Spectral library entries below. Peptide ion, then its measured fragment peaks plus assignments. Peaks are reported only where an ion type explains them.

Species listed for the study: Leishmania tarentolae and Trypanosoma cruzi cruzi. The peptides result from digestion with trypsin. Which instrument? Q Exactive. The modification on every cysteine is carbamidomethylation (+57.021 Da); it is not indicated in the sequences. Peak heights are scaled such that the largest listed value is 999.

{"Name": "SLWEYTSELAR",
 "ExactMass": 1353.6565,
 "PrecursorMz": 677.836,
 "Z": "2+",
 "ms2": [[136.076, 49, "Imm-Y"], [159.092, 999, "Imm-W"], [173.128, 478, "a2"], [175.119, 76, "y1"], [201.122, 128, "b2"], [246.156, 50, "y2"], [288.134, 105, "int. WE-CO"], [300.172, 40, "int. LW"], [316.128, 252, "int. WE"], [342.216, 26, "y3-NH3"], [359.240, 75, "y3"], [387.199, 74, "b3"], [488.282, 41, "y4"], [516.244, 67, "b4"], [569.264, 67, "y9-NH3^2"], [575.313, 195, "y5"], [821.410, 28, "y7-H2O"], [839.423, 715, "y7"], [950.453, 90, "y8-H2O"], [968.467, 523, "y8"], [1154.543, 303, "y9"]]}
Reliability: high

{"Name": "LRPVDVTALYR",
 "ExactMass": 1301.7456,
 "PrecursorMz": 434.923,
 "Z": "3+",
 "ms2": [[112.087, 32, "Imm-R-NH3"], [136.076, 90, "Imm-Y"], [145.097, 143, "int. TA-CO"], [157.134, 79, "int. AL-CO"], [158.093, 45, "y1-NH3"], [169.133, 60, "int. PV-CO"], [173.092, 88, "int. TA"], [175.119, 241, "y1"], [185.129, 27, "int. AL"], [197.129, 28, "int. PV"], [253.166, 175, "b2-NH3"], [270.192, 138, "b2"], [286.176, 21, "int. TAL"], [312.155, 103, "int. PVD"], [321.155, 102, "y2-NH3"], [338.182, 290, "y2"], [438.318, 31, "a4"], [451.266, 439, "y3"], [466.314, 49, "b4"], [522.304, 591, "y4"], [581.341, 999, "b5"], [623.352, 415, "y5"], [652.412, 37, "a6"], [680.410, 235, "b6"], [722.420, 34, "y6"], [763.448, 69, "b7-H2O"], [781.454, 32, "b7"], [852.493, 22, "b8"]]}
Reliability: high

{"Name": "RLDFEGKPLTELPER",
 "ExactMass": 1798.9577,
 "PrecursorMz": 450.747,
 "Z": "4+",
 "ms2": [[175.119, 442, "y1"], [183.149, 269, "int. PL-CO"], [201.110, 87, "y3^2"], [211.145, 102, "int. PL"], [287.133, 49, "y2-NH3"], [294.183, 64, "int. PLT-H2O"], [304.161, 114, "y2"], [312.194, 82, "int. PLT"], [383.205, 64, "y3-H2O"], [384.187, 87, "y3-NH3"], [385.220, 217, "b3"], [401.215, 999, "y3"], [514.298, 53, "y4"], [532.288, 87, "b4"], [643.343, 86, "y5"], [718.347, 112, "b6"], [828.432, 53, "b7-H2O"], [846.453, 61, "b7"]]}
Reliability: high

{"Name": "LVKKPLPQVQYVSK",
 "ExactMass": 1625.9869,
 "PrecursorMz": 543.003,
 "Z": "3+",
 "ms2": [[129.102, 999, "y1-H2O"], [130.086, 84, "y1-NH3"], [136.076, 141, "Imm-Y"], [147.112, 155, "y1"], [185.165, 719, "a2"], [213.160, 173, "b2"], [226.118, 151, "int. PQ"], [228.135, 87, "int. QV"], [234.144, 371, "y2"], [257.196, 173, "int. KK"], [333.213, 120, "y3"], [391.199, 92, "int. VQY"], [466.248, 117, "y8-NH3^2"], [467.335, 129, "int. KKPL"], [474.762, 167, "y8^2"], [496.274, 158, "y4"], [624.334, 112, "y5"], [643.875, 150, "y11^2"], [679.484, 105, "b6"], [723.403, 231, "y6"], [948.511, 379, "y8"], [1158.643, 345, "y10"]]}
Reliability: high